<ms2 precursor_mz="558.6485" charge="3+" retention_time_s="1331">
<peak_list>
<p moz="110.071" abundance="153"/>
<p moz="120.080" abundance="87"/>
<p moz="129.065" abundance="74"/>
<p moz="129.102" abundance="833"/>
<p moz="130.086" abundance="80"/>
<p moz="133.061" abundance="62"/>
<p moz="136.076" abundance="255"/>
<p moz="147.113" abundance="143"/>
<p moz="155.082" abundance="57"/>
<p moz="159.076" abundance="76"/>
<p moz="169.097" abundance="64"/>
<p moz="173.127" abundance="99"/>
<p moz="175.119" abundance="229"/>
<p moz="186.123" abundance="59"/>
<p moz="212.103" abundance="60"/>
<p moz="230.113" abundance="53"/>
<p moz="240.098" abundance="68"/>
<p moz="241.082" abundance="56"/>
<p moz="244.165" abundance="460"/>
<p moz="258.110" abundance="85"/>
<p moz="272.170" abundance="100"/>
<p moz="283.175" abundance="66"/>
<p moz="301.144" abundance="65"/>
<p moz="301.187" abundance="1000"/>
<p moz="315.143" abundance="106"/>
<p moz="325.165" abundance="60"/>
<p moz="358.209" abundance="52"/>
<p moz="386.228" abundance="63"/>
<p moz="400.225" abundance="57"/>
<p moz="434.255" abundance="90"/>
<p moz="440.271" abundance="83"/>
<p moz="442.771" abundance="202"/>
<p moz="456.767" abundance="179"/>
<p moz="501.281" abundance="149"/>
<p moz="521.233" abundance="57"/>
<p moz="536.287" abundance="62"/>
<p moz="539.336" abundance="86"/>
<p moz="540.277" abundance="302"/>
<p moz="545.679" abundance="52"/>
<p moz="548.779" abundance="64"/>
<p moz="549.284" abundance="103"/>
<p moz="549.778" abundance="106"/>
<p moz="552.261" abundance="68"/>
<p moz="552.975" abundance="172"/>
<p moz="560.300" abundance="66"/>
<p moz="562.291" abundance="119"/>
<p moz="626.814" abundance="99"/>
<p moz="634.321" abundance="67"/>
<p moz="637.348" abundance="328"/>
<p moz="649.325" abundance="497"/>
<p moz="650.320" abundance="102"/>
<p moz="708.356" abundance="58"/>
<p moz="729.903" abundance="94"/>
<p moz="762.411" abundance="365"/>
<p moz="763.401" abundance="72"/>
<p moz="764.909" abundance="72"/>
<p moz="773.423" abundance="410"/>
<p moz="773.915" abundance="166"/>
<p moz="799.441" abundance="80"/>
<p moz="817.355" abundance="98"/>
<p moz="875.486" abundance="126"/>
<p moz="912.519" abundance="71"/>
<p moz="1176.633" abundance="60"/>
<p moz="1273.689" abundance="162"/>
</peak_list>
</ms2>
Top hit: KSGKPGPFLLSGSRDK, probability 99%
Modified residues: none
Calculated monoisotopic mass: 1672.9261 Da
Error: -1.4 ppm
Intensity explained: 43%
Bond coverage: 9 of 15
Observed mass: 1672.924 Da
Peak assignments: [(147.113, "y1"), (562.291, "y5"), (649.325, "y6"), (325.165, "y6(2+)"), (762.411, "y7"), (875.486, "y8"), (1176.633, "y11"), (1273.689, "y12"), (637.348, "y12(2+)"), (729.903, "y14(2+)"), (773.423, "y15(2+)"), (799.441, "b8"), (400.225, "b8(2+)"), (912.519, "b9"), (456.767, "b9(2+)"), (129.102, "y1-18"), (130.086, "y1-17"), (764.909, "y15-17(2+)"), (552.975, "precursor-17(3+)"), (283.175, "internal GKP"), (358.209, "internal PFL"), (120.080, "imm F")]

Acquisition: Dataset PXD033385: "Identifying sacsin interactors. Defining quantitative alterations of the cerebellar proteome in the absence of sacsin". Species listed for the study: Homo sapiens and Mus musculus. Experimental condition: strain: C57BL/6; material: cerebellum; genotype: wild type; extract: whole tissue lysate (8 M urea); method: Orbitrap Exploris 480. Peptides were generated by digestion with trypsin. The technique used to fragment the peptides was HCD.